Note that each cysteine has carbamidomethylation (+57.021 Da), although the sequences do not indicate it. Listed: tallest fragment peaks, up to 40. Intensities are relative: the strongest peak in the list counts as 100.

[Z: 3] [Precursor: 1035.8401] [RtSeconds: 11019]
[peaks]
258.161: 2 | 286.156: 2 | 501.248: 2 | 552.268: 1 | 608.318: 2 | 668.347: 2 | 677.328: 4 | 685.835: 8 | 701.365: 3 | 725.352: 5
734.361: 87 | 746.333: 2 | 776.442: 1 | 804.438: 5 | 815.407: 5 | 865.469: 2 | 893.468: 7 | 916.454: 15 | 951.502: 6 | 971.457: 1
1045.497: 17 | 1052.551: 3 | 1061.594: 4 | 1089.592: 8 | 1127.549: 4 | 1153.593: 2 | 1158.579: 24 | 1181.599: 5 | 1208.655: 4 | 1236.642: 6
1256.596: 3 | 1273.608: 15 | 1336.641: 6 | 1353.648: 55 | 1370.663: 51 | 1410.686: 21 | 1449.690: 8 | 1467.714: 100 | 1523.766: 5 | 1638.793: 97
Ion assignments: 501.248 y3, 701.365 y5, 815.407 y6, 916.454 y7, 1045.497 y8, 1158.579 y9, 1273.608 y10, 1370.663 y11, 685.835 y11++, 1467.714 y12, 734.361 y12++, 1410.686 y24++, 286.156 b2, 668.347 b5, 893.468 b7, 1089.592 b9, 1523.766 b13, 1638.793 b14, 1353.648 y11-NH3, 677.328 y11-NH3++, 258.161 a2, 865.469 a7, 1061.594 a9, 552.268 internal PPDLE, 608.318 internal PERPQ
Possible peptides:
  VWPERPQPVFTEGDPPDLETNSLYYR - 99%
Elemental formula: C142H205N35O44; Calculated mass: 3104.4880 Da; Precursor mass error: +3.4 ppm; Intensity explained: 90%; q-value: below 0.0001; Protein: Rhoptry protein ROP7 (BN1205_050030, A0A0F7UNS7); Location: 172-197; Protein's organism: Toxoplasma gondii; Residues whose order the peaks leave open: V1-W2, P3-R5, P6-Q7, P8-V9, F10-G13, S22-L23, Y24-R26

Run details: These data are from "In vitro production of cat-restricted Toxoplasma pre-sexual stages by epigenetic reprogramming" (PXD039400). The study's record names Homo sapiens and Toxoplasma gondii RH. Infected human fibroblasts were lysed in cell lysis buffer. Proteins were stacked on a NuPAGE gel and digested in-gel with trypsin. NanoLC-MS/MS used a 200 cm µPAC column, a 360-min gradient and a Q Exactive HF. Recorded for this sample: strain: RH AP2XII-1 mAID / AP2XI-2 mAID; material: infected human foreskin fibroblast cells; genotype: AP2XII-1 and AP2XI-2 conditional double knockdown (auxin-inducible degron); treatment: indole-3-acetic acid (AP2 depletion); time: 48 h; medium: DMEM with 10% fetal bovine serum. Proteins were cut into peptides with trypsin. MS used: Q Exactive HF.